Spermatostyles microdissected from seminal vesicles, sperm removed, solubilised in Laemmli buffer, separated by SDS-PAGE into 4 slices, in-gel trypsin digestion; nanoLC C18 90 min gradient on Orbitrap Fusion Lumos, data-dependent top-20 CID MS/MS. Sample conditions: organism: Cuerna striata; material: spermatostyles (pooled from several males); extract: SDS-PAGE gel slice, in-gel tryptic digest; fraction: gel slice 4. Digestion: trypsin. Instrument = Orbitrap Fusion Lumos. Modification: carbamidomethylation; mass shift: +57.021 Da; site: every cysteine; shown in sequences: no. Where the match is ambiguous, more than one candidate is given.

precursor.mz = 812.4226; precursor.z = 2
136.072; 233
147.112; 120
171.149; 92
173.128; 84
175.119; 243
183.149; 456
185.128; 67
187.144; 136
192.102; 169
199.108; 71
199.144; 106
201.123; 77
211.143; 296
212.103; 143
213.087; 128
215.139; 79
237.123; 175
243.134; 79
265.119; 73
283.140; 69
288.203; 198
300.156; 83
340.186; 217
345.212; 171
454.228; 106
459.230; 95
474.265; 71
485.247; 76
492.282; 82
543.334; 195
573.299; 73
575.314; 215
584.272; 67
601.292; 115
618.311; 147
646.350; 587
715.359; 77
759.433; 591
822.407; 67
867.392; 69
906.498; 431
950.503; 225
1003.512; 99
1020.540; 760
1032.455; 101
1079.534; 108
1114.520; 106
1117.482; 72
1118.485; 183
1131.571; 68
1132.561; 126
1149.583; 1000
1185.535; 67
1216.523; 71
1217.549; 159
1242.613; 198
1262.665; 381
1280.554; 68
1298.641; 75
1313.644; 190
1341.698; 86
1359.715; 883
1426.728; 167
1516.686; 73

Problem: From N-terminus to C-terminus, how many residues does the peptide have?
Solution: The peptide is 14 residues long.

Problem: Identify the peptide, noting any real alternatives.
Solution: YTPLENFIATGEIR (confidence 99%)

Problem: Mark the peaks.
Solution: 175.119: y1+, 288.203: y2+, 474.265: y4+, 575.314: y5+, 646.350: y6+, 759.433: y7+, 906.498: y8+, 1020.540: y9+, 1149.583: y10+, 1262.665: y11+, 1359.715: y12+, 265.119: b2+, 1003.512: y9-NH3+, 1131.571: y10-H2O+, 1341.698: y12-H2O+, 1132.561: b10-H2O+, 237.123: a2+, 183.149: PL-CO internal, 185.128: IA internal, 199.108: TP internal, 211.143: PL internal, 215.139: LE-CO internal, 243.134: LE internal, 300.156: GEI internal, 340.186: PLE internal, 454.228: PLEN internal, 601.292: PLENF internal

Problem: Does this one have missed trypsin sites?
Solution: None were missed.

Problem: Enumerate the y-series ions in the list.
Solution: y1, y2, y4, y5, y6, y7, y8, y9, y10, y11 and y12.

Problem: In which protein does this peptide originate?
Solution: Galactose mutarotase (g.25331, A0A1B6G1N0, Cuerna arida), residues 263 to 276 (shared; other genes: 1).

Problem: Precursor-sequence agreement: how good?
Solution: The calculated m/z equals 812.4225; accordingly, the error equals +0.1 ppm.